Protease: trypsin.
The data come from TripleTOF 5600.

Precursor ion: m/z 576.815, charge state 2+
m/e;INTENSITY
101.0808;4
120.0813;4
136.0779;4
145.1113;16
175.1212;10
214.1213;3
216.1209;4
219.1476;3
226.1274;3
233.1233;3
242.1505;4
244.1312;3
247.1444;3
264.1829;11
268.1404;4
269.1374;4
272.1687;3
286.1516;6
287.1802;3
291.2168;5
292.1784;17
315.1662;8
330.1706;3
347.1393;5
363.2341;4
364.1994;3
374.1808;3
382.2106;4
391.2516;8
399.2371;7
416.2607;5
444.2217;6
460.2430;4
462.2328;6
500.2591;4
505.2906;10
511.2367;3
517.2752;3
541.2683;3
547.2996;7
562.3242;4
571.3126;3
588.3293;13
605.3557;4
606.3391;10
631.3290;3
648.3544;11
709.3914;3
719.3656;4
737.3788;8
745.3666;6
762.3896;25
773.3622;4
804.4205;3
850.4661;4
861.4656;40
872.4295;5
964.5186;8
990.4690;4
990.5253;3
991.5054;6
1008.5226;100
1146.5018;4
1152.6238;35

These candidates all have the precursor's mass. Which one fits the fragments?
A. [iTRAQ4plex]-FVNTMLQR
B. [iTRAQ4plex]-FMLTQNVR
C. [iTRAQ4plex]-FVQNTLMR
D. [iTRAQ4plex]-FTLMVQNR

A ([iTRAQ4plex]-FVNTMLQR).

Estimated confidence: near certain
Peaks accounted for: 120.0813 = immonium F, 145.1113 = cleaved tag, 175.1212 = y_1, 214.1213 = internal-VN, 242.1505 = internal-LQ, 264.1829 = a_1, 286.1516 = y_2-NH3, 292.1784 = b_1, 315.1662 = internal-VNT, 347.1393 = internal-NTM, 391.2516 = b_2, 399.2371 = y_3-NH3, 416.2607 = y_3, 505.2906 = b_3, 547.2996 = y_4, 588.3293 = b_4-H2O, 606.3391 = b_4, 631.3290 = y_5-NH3, 648.3544 = y_5, 719.3656 = b_5-H2O, 737.3788 = b_5, 745.3666 = y_6-NH3, 762.3896 = y_6, 850.4661 = b_6, 861.4656 = y_7